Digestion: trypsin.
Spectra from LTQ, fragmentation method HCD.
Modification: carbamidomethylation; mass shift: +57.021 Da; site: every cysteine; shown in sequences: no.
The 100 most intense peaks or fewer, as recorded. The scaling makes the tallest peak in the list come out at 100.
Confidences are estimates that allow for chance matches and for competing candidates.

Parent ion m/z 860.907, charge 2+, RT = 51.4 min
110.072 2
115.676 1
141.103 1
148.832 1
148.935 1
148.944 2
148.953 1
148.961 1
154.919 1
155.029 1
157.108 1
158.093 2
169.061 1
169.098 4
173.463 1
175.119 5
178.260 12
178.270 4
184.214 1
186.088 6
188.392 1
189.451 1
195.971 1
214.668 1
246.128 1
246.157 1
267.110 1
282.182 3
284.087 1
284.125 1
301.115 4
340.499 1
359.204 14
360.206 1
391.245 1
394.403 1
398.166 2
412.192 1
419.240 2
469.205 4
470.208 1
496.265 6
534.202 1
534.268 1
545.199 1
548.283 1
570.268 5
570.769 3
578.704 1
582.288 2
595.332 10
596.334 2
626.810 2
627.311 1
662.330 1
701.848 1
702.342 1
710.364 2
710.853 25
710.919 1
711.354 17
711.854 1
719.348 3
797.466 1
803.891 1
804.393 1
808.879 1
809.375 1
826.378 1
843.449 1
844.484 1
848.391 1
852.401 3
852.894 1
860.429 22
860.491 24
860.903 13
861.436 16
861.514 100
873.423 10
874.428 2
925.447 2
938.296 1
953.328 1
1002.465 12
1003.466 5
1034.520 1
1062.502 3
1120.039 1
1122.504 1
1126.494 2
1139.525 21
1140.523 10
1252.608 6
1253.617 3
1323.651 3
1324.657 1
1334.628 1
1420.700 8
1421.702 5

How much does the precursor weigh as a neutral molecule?
1719.799 Da, where the mass equals 2 times (m/z − 1.00728).

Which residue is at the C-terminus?
Arginine, i.e. R.

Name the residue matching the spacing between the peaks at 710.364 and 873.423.
Taking the difference yields 163.059, in agreement with tyrosine (Y), residue mass 163.063.

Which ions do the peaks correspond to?
y1 at 175.12 | y3 at 359.20 | y4 at 496.27 | y5 at 595.33 | y6 at 710.36 | y7 at 873.42 | y8 at 1002.47 | y9 at 1139.53 | y9++ at 570.27 | y10 at 1252.61 | y10++ at 626.81 | y11 at 1323.65 | y11++ at 662.33 | y12 at 1420.70 | y12++ at 710.85 | y14++ at 803.89 | b2 at 186.09 | b3 at 301.12 | b4 at 398.17 | b5 at 469.21 | b6 at 582.29 | b7 at 719.35 | b8 at 848.39 | y1-H2O at 157.11 | y9-NH3 at 1122.50 | y12-H2O++ at 701.85 | b2-NH3 at 169.06 | b3-NH3 at 284.09 | a2 at 158.09 | precursor-NH3++ at 852.40 | precursor++ at 860.90 | internal PA-CO at 141.10 | internal PA at 169.10 | internal HE at 267.11 | internal PAL at 282.18 | internal ADP at 284.13 | internal PALH at 419.24 | internal HEYD at 545.20 | internal PALHE at 548.28 | imm(H) at 110.07 | y3 isotope at 360.21 | b5 isotope at 470.21 | y9++ isotope at 570.77 | y5 isotope at 596.33 | y10++ isotope at 627.31 | y12++ isotope at 711.35 | y12++ 2nd isotope at 711.85 | y14++ isotope at 804.39 | y7 isotope at 874.43 | y8 isotope at 1003.47 | y9 isotope at 1140.52 | y10 isotope at 1253.62 | y11 isotope at 1324.66 | y12 isotope at 1421.70

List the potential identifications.
NADPALHEYDVHPSR
Chance of being right: 99%
Runners-up: none found